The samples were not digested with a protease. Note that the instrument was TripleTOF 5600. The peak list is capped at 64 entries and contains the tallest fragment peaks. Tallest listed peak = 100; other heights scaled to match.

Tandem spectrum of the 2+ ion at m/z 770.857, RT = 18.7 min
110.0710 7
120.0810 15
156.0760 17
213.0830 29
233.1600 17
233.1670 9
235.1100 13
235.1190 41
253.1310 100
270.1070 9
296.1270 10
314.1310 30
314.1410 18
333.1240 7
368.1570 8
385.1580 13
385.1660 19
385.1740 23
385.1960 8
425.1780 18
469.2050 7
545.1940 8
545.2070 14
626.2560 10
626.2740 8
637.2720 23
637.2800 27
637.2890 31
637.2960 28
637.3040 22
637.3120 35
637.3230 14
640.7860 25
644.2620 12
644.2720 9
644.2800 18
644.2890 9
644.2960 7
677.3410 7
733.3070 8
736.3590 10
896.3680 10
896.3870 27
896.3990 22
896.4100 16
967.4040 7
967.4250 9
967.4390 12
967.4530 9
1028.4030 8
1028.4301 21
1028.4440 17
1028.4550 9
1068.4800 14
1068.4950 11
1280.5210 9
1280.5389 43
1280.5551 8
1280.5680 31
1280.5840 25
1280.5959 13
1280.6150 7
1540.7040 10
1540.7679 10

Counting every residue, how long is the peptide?
Residues: 15.

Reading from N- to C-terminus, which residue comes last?
Histidine, i.e. H.

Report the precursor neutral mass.
1539.699 Da, where the mass equals 2 times (m/z − 1.00728).

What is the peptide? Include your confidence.
LFPDTAGCVPATDPH
Confidence in the match: high
Alternative assignments: none

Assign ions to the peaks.
  110.0710 imm(H)
  120.0810 imm(F)
  156.0760 y1
  233.1670 a2
  235.1190 y2-H2O
  253.1310 y2
  333.1240 int TAGC
  368.1570 y3
  385.1740 int PDTA
  469.2050 y4
  545.2070 int PDTAGC
  637.2960 y6
  640.7860 y13 2+
  736.3590 y7
  896.3990 y9
  967.4250 y10
  1068.4800 y11
  1280.5551 y13
  1540.7040 p

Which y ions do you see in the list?
y1, y2, y3, y4, y6, y7, y9, y10, y11 and y13.

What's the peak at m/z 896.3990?
The ion observed at m/z 896.3990 is y9. It represents the last 9 residues (GCVPATDPH), charge 1+.

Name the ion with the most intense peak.
The signal at m/z 253.1310 corresponds to y2, namely the last 2 residues (PH), charge 1+.